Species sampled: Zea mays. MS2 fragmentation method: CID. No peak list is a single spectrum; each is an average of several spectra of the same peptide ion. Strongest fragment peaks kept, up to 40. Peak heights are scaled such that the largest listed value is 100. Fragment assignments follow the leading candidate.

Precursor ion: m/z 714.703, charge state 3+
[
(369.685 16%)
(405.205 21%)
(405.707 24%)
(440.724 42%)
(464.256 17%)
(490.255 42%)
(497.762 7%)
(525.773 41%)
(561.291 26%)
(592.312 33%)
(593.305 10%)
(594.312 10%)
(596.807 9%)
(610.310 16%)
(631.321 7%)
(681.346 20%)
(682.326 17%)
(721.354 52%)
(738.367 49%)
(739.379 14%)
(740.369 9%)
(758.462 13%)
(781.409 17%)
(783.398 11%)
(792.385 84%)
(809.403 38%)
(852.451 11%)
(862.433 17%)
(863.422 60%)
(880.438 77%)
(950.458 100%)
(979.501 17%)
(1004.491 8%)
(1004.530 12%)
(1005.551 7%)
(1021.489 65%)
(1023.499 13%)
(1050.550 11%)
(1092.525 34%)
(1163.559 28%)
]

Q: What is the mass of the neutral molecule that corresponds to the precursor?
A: 2141.087 Da, calculated as (m/z − 1.00728) × 3.

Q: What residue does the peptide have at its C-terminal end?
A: R, that is, arginine.

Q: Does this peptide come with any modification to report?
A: No, none.

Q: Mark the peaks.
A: 464.256 (y4) | 592.312 (y5 +Q) | 721.354 (y6 +E) | 792.385 (y7 +A) | 863.422 (y8 +A) | 950.458 (y9 +S) | 1021.489 (y10 +A) | 1092.525 (y11 +A) | 1163.559 (y12 +A) | 610.310 (b7) | 681.346 (b8 +A) | 738.367 (b9 +G) | 809.403 (b10 +A) | 880.438 (b11 +A) | 979.501 (b12 +V) | 1050.550 (b13 +A) | 862.433 (b11-18) | 781.409 (a10) | 852.451 (a11) | 593.305 (y5 13C) | 739.379 (b9 13C)

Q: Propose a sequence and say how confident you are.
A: PTPTAAAAGAAVAAASAAEQAAFR - 0.99

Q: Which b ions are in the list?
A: b7, b8, b9, b10, b11, b12 and b13.